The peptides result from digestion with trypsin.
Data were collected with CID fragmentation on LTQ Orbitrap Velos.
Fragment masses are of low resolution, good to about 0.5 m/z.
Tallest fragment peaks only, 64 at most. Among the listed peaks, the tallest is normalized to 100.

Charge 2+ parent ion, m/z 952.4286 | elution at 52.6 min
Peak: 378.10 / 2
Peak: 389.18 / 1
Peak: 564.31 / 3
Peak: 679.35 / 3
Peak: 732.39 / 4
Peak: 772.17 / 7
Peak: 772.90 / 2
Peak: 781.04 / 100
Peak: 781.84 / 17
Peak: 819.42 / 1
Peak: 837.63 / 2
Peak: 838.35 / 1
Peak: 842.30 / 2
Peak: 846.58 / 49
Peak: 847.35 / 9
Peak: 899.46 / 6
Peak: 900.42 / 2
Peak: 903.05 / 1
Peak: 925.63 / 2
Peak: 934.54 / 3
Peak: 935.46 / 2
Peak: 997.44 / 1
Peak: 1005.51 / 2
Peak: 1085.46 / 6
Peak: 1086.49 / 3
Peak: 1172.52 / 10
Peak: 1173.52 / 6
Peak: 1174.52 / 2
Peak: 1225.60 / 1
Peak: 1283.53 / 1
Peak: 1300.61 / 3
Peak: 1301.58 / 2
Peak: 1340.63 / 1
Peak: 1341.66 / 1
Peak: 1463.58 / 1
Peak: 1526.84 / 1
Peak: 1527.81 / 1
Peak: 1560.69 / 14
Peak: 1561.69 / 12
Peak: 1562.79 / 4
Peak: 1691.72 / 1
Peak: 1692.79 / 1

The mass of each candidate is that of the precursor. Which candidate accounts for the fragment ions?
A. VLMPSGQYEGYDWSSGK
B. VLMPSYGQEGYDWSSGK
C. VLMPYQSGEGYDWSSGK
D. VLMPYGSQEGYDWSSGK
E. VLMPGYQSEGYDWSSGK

Choice C (VLMPYQSGEGYDWSSGK). Looking at matched b and y ions, we get 16 for A, 16 for B, 20 for C, 17 for D and 16 for E.

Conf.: 0.99
Ion assignments:
mz,ion
564.31,y5
679.35,y6
899.46,y8
1085.46,y10
1172.52,y11
1300.61,y12
1560.69,y14
781.04,y14 2+
846.58,y15 2+
732.39,b6
819.42,b7
1005.51,b9
1225.60,b11
1340.63,b12
900.42,y8 isotope
1086.49,y10 isotope
1173.52,y11 isotope
1301.58,y12 isotope
1341.66,b12 isotope
1561.69,y14 isotope